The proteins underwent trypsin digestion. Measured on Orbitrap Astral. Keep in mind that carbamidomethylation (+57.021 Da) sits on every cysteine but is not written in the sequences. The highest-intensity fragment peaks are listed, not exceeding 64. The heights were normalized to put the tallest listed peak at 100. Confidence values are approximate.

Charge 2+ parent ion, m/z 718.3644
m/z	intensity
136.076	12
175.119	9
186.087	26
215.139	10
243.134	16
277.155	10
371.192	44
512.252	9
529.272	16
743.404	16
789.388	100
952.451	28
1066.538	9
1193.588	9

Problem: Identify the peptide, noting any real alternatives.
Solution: IEQLYPYPEQR
Match confidence: 99%

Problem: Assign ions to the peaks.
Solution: 175.119: y1 | 529.272: y4 | 789.388: y6 | 952.451: y7 | 1193.588: y9 | 243.134: b2 | 371.192: b3 | 215.139: a2 | 277.155: internal LY | 136.076: imm. Y

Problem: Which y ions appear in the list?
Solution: y1, y4, y6, y7 and y9.

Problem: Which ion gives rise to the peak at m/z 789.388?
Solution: m/z 789.388: y6, the last 6 residues (PYPEQR), charge 1+.

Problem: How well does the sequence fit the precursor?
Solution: Taking 718.3644 as the calculated m/z, the error equals -0.1 ppm.